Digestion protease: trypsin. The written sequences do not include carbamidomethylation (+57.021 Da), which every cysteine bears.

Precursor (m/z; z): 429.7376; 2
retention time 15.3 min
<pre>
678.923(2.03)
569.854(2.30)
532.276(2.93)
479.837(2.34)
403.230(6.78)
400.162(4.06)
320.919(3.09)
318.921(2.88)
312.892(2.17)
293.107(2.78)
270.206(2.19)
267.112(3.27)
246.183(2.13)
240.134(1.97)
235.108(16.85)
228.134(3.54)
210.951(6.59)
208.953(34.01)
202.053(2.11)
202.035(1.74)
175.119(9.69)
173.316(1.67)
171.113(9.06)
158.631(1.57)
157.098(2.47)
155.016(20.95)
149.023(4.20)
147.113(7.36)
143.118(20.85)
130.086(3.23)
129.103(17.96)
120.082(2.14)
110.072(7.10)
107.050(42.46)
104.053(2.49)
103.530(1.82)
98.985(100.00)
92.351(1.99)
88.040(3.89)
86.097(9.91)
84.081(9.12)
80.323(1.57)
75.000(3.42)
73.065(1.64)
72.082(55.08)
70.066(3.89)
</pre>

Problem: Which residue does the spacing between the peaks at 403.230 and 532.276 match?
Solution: A residue mass of 129.043, that of glutamate (E), matches the observed gap of 129.046.

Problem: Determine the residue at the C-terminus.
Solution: Arginine [R].

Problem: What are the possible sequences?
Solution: VAGVELDR
Assignment confidence: highly likely
Lower-ranked matches: IGGDLIDR (less likely)

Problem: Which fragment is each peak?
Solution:
72.082 V immonium
143.118 a2
86.097 L/I immonium
175.119 y1
171.113 b2
403.230 y3
88.040 D immonium
228.134 b3
532.276 y4

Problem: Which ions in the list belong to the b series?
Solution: b2 and b3.

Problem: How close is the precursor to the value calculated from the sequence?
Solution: The m/z should be 429.7376 in theory, so the error is 0.0 ppm.